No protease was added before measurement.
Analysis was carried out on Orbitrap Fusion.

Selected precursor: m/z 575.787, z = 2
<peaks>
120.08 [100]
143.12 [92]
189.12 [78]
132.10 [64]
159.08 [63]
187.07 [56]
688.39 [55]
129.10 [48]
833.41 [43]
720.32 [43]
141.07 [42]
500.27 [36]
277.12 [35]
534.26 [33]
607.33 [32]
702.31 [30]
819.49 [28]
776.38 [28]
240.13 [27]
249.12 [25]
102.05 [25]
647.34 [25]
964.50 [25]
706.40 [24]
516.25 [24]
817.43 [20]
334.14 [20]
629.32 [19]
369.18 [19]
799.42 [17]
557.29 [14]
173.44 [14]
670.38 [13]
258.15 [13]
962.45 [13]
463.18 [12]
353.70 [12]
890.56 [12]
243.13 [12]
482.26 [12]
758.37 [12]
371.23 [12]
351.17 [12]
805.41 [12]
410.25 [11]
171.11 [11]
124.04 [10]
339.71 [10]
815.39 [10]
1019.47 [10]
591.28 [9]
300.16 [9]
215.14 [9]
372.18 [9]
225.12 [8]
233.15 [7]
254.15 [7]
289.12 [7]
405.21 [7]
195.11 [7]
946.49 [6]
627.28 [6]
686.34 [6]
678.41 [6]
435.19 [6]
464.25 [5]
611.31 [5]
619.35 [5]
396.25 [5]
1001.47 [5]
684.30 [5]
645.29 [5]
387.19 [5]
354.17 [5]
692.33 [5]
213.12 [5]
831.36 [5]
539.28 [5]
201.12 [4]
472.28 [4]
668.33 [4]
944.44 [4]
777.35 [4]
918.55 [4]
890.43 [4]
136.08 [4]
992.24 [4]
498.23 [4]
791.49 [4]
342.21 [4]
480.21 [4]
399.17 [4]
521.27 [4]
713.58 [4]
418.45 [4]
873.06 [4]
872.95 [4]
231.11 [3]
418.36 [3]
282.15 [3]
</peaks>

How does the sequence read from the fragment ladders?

The precursor has m/z 575.787 and charge 2+, which gives a neutral mass of 1149.559 Da.

The y series is read from the C-terminus and starts from water plus a proton (19.018):
y1 132.10: +113.08 = L/I
y2 189.12: +57.02 = G
y? 688.39: +499.27 = a gap of unknown composition
y? 817.43: +129.04 = E
y? 964.50: +147.07 = F
Going from the last y ion to the whole peptide (MH+): 186.07 = possibly W, or A + D, or E + G (order not shown)

b series, reading in from the N-terminus, initial value a proton (1.007):
b? 187.07: +186.06 = possibly W, or A + D, or E + G (order not shown)
b? 334.14: +147.07 = F
b? 463.18: +129.04 = E
b? 591.28: +128.10 = K
b? 720.32: +129.04 = E
b? 833.41: +113.09 = L/I
b? 962.45: +129.04 = E
b? 1019.47: +57.02 = G
Subtracting water and the last b ion from MH+: 113.09 = L/I

Combined: <186.06>FEKELEGL. These steps give only the mass of each gap. Mass does not tell L from I, so L stands for either.

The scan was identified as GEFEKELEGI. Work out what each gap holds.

GE weighs 186.064, for the gap of 186.06.
Peptide mass: 1149.555 Da (calculated).

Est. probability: 0.99
Assigned peaks: imm. F (120.08); y1 (132.10); a2 (159.08); y2-H2O (171.11); b2 (187.07); y2 (189.12); internal EL-CO (215.14); internal EL-H2O (225.12); internal EK-H2O (240.13); internal EL (243.13); internal EF-CO (249.12); internal EK (258.15); internal EF (277.12); y3-H2O (300.16); b3 (334.14); internal ELE-H2O (354.17); internal EKE-H2O (369.18); internal KEL (371.23); internal ELE (372.18); internal EKE (387.19); internal FEK (405.21); a4 (435.19); b4 (463.18); internal EKEL (500.27); internal EFEK (534.26); b5 (591.28); y6-H2O (670.38); y6 (688.39); a6 (692.33); b6-H2O (702.31); b6 (720.32); y7-H2O (799.42); a7 (805.41); b7-H2O (815.39); y7 (817.43); b7 (833.41); b8-H2O (944.44); y8-H2O (946.49); b8 (962.45); y8 (964.50); b9 (1019.47)